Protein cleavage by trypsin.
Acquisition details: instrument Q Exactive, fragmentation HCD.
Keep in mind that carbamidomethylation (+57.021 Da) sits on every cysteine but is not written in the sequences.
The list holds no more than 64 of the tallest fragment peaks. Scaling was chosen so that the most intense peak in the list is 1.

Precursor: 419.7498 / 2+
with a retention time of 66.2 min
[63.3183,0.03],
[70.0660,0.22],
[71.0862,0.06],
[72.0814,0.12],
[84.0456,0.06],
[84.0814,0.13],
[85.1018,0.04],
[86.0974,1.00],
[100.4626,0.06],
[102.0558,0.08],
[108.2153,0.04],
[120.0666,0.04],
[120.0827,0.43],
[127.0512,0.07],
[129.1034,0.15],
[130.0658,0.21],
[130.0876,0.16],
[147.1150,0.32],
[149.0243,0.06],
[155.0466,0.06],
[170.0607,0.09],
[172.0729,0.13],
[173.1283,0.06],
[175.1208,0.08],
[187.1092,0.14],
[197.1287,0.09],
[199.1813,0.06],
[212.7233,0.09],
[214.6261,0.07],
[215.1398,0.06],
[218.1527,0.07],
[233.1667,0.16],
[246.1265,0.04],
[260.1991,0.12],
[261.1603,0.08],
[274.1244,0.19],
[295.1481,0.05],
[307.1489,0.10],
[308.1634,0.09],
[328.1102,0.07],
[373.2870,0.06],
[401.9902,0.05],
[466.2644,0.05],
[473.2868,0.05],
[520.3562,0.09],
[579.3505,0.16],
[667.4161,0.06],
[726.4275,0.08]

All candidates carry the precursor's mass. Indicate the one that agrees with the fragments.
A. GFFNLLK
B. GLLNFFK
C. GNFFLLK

Candidate C, GNFFLLK.

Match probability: 0.99
Ion assignments: 84.0814 is imm(K-NH3), 86.0974 is imm(L/I), 120.0827 is imm(F), 129.1034 is y1-H2O, 130.0876 is y1-NH3, 147.1150 is y1, 155.0466 is b2-NH3, 172.0729 is b2, 233.1667 is internal FL-CO, 260.1991 is y2, 261.1603 is internal FL, 295.1481 is internal FF, 373.2870 is y3, 520.3562 is y4, 667.4161 is y5